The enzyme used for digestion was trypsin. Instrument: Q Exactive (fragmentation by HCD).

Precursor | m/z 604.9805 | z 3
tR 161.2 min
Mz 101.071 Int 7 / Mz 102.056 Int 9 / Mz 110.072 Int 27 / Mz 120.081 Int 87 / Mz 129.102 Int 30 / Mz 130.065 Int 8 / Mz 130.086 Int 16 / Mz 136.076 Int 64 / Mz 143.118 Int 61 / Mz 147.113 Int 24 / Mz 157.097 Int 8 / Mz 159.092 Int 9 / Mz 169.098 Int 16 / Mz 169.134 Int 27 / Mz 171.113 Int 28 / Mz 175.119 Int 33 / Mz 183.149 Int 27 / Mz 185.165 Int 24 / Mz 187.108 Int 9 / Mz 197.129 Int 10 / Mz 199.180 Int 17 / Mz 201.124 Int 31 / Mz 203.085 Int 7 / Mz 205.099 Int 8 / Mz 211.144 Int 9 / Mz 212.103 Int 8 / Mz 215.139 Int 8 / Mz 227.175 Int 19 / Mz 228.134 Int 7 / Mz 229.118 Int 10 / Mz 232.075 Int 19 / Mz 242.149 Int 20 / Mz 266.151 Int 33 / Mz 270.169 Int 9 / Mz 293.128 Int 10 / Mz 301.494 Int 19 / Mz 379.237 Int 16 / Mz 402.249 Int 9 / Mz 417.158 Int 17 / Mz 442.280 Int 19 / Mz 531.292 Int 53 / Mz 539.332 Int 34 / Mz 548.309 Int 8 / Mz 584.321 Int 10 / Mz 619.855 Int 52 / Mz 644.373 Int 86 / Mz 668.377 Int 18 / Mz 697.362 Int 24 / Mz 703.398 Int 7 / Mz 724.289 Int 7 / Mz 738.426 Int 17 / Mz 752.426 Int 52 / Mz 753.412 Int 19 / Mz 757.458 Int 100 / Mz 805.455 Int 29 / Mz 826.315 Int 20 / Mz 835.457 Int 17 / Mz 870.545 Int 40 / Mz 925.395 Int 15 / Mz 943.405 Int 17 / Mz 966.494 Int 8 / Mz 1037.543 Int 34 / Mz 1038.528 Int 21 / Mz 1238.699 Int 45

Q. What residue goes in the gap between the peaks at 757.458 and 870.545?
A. A difference of 113.087 is observed; it matches leucine or isoleucine (L/I), residue mass 113.084.

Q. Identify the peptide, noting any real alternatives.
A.
- AC[Carbamidomethyl]ANPADGSVILLENLR (prob. 0.99)

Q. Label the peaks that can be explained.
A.
- 757.458: y6
- 644.373: y5
- 531.292: y4
- 870.545: y7
- 266.151: y4 2+
- 175.119: y1
- 826.315: b9-H2O
- 232.075: b2
- 417.158: b4
- 943.405: b10
- 379.237: y6 2+
- 925.395: b10-H2O
- 102.056: Imm-E
- 402.249: y3

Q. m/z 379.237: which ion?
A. m/z 379.237 corresponds to y6 2+, i.e. the last 6 residues (LLENLR), charge 2+.

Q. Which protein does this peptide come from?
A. Phosphoglycerate kinase (PGK2, A0A8V0YFC7, Gallus gallus), residues 107 to 123.

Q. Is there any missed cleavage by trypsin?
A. No site was missed.

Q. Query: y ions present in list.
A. y1, y3, y4, y5, y6 and y7.